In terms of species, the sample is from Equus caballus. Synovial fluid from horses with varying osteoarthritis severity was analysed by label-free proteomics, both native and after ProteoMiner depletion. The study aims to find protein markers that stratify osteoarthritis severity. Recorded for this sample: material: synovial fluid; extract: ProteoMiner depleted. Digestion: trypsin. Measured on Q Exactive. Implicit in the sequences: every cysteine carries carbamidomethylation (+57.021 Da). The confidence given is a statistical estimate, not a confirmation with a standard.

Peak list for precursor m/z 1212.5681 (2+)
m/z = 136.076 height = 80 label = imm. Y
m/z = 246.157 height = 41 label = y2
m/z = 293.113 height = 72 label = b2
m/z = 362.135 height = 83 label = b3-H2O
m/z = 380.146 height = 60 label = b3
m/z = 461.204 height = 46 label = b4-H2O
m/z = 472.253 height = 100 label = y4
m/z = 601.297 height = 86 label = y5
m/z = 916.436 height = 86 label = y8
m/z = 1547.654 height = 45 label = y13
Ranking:
1) YESVIATLCENLDSLDEPEAR [0.90]
PTMs: only the fixed ones
Chemical formula: C102H162N26O40S
Matched intensity: 100%
Cleavages seen: 7 of 20
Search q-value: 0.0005
Protein: AP complex subunit beta (AP1B1, A0A9L0TQP3)
Neutral mass: 2423.122 Da